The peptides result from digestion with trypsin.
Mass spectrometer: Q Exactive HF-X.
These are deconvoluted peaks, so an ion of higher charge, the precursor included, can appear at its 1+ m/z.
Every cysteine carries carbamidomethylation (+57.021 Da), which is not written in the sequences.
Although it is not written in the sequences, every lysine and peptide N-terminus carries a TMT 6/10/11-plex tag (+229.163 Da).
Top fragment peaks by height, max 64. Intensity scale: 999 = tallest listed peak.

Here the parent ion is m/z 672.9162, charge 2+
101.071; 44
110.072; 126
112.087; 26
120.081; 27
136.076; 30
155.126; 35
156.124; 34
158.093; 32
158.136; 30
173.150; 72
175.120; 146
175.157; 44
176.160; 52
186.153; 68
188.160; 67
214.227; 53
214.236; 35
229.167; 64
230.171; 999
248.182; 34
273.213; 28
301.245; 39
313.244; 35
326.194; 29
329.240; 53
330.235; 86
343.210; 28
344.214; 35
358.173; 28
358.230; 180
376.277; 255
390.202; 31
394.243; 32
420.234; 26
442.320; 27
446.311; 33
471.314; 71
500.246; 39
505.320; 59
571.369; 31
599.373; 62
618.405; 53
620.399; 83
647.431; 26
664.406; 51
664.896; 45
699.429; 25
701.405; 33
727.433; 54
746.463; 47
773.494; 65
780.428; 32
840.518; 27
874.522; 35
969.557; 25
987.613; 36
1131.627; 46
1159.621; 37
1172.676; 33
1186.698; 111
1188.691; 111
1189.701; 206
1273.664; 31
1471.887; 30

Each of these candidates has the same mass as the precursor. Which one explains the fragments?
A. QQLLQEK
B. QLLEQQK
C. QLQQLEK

C (QLQQLEK). Matched b and y ions stand at 8 for A, 6 for B and 12 for C.

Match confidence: very strong
Peak labels: imm Q at 101.07 | whole tag at 230.17 | a1 at 330.24 | b1 at 358.23 | y1 at 376.28 | b2 at 471.31 | y2 at 505.32 | b3 at 599.37 | y3 at 618.41 | prec-17(2+) at 664.41 | b4 at 727.43 | y4 at 746.46 | b5 at 840.52 | y5 at 874.52 | b6 at 969.56 | y6 at 987.61